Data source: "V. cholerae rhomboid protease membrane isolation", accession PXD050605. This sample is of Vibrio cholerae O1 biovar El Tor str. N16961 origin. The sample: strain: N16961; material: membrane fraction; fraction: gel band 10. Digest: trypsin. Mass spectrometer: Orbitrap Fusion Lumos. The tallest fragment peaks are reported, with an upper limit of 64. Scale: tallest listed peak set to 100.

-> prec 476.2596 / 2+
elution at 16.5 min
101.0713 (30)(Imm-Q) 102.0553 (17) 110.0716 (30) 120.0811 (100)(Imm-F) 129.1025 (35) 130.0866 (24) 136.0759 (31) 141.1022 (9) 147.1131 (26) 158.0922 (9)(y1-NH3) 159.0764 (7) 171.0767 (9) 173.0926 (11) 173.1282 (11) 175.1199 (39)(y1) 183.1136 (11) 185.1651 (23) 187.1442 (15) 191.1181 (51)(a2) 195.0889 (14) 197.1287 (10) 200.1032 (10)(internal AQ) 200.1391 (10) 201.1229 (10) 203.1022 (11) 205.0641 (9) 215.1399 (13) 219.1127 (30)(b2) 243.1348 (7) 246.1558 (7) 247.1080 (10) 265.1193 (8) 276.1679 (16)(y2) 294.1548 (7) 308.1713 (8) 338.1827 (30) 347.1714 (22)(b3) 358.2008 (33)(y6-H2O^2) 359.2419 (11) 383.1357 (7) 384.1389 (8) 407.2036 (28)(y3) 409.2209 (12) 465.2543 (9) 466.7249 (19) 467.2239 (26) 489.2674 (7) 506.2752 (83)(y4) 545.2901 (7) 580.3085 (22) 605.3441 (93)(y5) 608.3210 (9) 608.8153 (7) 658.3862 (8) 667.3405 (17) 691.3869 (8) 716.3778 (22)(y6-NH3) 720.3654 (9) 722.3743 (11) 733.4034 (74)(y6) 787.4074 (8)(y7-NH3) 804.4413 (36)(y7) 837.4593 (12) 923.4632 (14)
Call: FAQVVMTR
Probability: 0.99
Also possible: none
Calculated monoisotopic mass: 950.5008 Da; Precursor error: +4.1 ppm; Matched intensity: 52%; From protein: 6-phospho-beta-glucosidase (VC_1558, Q9KRS8); Location: 158-165; Residues whose order the peaks leave open: none
Likely interfering peptide: VIGHVANASLEYR, 3+, precursor 476.92. Ions: y2 338.1827, y3 467.2239, y4 580.3085, y5 667.3405, b7 691.3869, y8 923.4632